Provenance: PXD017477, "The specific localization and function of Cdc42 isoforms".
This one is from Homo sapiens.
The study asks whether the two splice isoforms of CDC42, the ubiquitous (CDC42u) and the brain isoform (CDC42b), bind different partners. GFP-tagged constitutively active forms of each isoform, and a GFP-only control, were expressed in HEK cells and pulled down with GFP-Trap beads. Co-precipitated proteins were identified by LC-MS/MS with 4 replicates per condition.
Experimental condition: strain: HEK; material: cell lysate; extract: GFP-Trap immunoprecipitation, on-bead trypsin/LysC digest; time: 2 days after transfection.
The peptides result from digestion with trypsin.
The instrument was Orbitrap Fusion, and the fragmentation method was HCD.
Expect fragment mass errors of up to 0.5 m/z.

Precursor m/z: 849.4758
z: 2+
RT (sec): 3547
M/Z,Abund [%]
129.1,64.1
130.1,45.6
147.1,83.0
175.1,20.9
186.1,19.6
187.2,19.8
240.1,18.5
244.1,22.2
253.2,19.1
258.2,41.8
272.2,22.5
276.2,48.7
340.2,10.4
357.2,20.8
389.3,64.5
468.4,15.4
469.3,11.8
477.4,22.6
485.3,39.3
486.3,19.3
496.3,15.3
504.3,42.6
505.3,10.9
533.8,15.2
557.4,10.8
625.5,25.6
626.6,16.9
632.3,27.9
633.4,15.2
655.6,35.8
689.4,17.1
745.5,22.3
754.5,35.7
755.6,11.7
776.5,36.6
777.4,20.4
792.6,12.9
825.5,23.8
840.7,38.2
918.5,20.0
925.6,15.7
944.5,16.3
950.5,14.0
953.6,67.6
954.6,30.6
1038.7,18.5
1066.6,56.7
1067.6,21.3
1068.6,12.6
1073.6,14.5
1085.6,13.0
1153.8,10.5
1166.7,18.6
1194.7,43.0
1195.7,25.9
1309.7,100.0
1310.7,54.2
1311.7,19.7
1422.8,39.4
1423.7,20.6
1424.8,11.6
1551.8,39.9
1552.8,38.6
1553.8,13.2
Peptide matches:
1. LRLLEEAQLQDLEK, 99%
Modified residues: none
Monoisotopic mass: 1696.9359 Da
Share of listed intensity explained: 73%
Cleavages seen: 10 of 13
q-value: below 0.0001
Species: Homo sapiens
Fragment matches: 1309.7 -> b11 | 147.1 -> y1 | 953.6 -> b8 | 389.3 -> y3 | 129.1 -> y1-H2O | 1066.6 -> b9 | 1310.7 -> b11 M+1 | 276.2 -> y2 | 1194.7 -> b10 | 504.3 -> y4 | 258.2 -> y2-H2O | 1551.8 -> b13 | 1422.8 -> b12 | 1552.8 -> b13 M+1 | 840.7 -> precursor-H2O++ | 776.5 -> b13++ | 655.6 -> b11++ | 754.5 -> b6 | 954.6 -> b8 M+1 | 632.3 -> y5 | 1195.7 -> b10 M+1 | 625.5 -> b5 | 825.5 -> b7 | 477.4 -> b8++ | 745.5 -> y6 | 1067.6 -> b9 M+1 | 1423.7 -> b12 M+1 | 253.2 -> b2-NH3 | 1166.7 -> a10 | 1038.7 -> a9 | 944.5 -> y8 | 925.6 -> a8 | 468.4 -> a4 | 496.3 -> b4 | 633.4 -> y5 M+1 | 1073.6 -> y9 | 755.6 -> b6 M+1 | 505.3 -> y4 M+1